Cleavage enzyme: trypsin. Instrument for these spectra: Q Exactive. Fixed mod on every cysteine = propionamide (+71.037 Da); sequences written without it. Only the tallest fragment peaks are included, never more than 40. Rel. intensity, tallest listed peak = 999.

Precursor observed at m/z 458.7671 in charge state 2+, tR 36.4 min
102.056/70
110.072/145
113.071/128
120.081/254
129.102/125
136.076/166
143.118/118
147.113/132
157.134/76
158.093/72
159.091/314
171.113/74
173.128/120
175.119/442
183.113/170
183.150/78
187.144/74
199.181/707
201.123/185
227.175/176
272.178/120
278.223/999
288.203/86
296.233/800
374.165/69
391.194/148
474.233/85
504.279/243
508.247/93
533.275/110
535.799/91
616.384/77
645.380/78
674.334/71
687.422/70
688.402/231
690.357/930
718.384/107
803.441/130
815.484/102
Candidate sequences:
  IIWLSER (prob. 95%)
Modified residues: none; Formula: C43H69N11O11; Order not shown by the fragments: S5-E6
Peak labels:
y5 690.357
a2 199.181
y1 175.119
Imm-W 159.091
y4 504.279
b2 227.175
y3 391.194
y6 803.441
y1-NH3 158.093
Imm-E 102.056
y3-NH3 374.165